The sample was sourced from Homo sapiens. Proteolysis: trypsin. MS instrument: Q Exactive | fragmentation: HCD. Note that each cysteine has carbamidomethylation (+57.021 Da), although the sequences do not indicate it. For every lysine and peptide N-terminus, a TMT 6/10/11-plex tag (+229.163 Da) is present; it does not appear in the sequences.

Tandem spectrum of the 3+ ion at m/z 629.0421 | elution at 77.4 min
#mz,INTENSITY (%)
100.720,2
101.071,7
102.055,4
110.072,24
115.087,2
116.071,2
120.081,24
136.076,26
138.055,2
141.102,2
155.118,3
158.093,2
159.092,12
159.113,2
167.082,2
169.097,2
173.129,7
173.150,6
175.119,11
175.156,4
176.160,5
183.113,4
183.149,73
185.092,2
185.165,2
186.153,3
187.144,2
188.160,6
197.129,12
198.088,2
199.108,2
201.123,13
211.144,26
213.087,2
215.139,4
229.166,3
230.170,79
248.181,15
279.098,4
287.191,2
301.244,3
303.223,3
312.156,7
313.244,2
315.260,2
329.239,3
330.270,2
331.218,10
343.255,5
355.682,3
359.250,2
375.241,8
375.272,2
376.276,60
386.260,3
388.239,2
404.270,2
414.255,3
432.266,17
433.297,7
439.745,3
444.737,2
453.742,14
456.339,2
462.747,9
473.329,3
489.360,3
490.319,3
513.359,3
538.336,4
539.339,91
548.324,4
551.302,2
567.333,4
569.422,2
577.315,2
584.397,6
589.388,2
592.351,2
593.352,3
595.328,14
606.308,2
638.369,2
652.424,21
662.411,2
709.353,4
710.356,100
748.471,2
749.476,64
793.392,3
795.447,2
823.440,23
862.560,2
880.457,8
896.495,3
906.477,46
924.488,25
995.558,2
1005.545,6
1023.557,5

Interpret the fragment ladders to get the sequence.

In neutral form, the 3+ precursor at m/z 629.0421 has a mass of 1884.104 Da.

y fragments, read from the C-terminus, starting with one water and one proton (19.018):
y1 376.276: +357.258 = K(+229.16)
y2 539.339: +163.063 = Y
y3 652.424: +113.085 = L/I
y4 749.476: +97.052 = P
y5 862.560: +113.084 = L/I
The whole peptide (MH+) lies 1022.55 above the last y ion, matching a gap that this step does not resolve

Start at 1.007 (a proton) and follow the b series from the N-terminus:
b1 331.218: +330.211 = T with the terminal +229.16
b2 432.266: +101.048 = T
b3 595.328: +163.062 = Y
b4 710.356: +115.028 = D
b5 823.440: +113.084 = L/I
b6 924.488: +101.048 = T
b7 1023.557: +99.069 = V

The matched sequence, TTYDITVLPIYK, has a theoretical mass of 1884.101 Da. The masses do not tell L from I, so that choice is not read from the ladders.

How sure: 99%
Marked peaks:
136.08 → imm Y
173.13 → TV-CO internal
183.11 → TV-H2O internal
183.15 → LP-CO internal
187.14 → IT-CO internal
197.13 → IT-H2O internal
201.12 → TV internal
211.14 → LP internal
215.14 → IT internal
230.17 → intact tag
279.10 → YD internal
303.22 → a1
331.22 → b1
359.25 → y1-NH3
375.24 → y4++
376.28 → y1
404.27 → a2
414.26 → b2-H2O
432.27 → b2
539.34 → y2
567.33 → a3
577.32 → b3-H2O
595.33 → b3
652.42 → y3
710.36 → b4
749.48 → y4
795.45 → a5
823.44 → b5
862.56 → y5
896.50 → a6
906.48 → b6-H2O
924.49 → b6
995.56 → a7
1005.55 → b7-H2O
1023.56 → b7